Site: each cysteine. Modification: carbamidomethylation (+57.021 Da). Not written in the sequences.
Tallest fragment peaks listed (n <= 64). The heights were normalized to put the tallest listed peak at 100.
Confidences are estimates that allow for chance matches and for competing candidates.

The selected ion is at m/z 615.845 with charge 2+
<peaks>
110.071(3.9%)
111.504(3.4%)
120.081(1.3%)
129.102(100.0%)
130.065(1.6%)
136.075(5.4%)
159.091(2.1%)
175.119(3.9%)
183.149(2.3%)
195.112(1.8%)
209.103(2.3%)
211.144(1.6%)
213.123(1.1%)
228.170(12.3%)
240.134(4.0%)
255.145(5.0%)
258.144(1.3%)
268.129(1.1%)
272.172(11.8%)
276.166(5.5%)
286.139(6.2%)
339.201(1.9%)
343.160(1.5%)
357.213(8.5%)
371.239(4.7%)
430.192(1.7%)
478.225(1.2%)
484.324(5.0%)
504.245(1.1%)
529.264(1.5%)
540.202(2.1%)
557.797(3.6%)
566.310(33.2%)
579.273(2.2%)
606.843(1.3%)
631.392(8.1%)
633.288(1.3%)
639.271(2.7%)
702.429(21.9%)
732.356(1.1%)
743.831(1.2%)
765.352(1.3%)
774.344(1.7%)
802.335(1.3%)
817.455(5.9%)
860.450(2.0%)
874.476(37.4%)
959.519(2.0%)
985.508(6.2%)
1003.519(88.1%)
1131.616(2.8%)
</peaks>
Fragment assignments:
  175.119 y1 +R
  272.172 y2 +P
  371.239 y3 +V
  484.324 y4 +L
  631.392 y5 +F
  702.429 y6 +A
  817.455 y7 +D
  874.476 y8 +G
  1003.519 y9 +E
  1131.616 y10 +K
  566.310 y10^2
  228.170 b2 +VK
  357.213 b3 +E
  529.264 b5 +GD
  860.450 b8 +AFL
  959.519 b9 +V
  255.145 y2-NH3
  985.508 y9-H2O
  557.797 y10-NH3^2
  211.144 b2-NH3
  339.201 b3-H2O
  606.843 p-H2O^2
  240.134 internal-KE-H2O
  258.144 internal-KE
  430.192 internal-KEGD
  120.081 imm F
Leading candidate: VKEGDAFLVPR
Match confidence: high
Molecular formula: C56H91N15O16
Share of listed intensity explained: 64%
Backbone bonds with an ion: 10 of 10
Measured neutral mass: 1229.675 Da

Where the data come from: Recorded for this sample: organism: Glycine max; material: soybean protein isolate; extract: alkaline extraction, acid precipitation, soluble at pH 7.2, ultrafiltration 3 kDa. Proteins were digested with trypsin. Acquisition details: instrument Orbitrap Exploris 480, fragmentation HCD.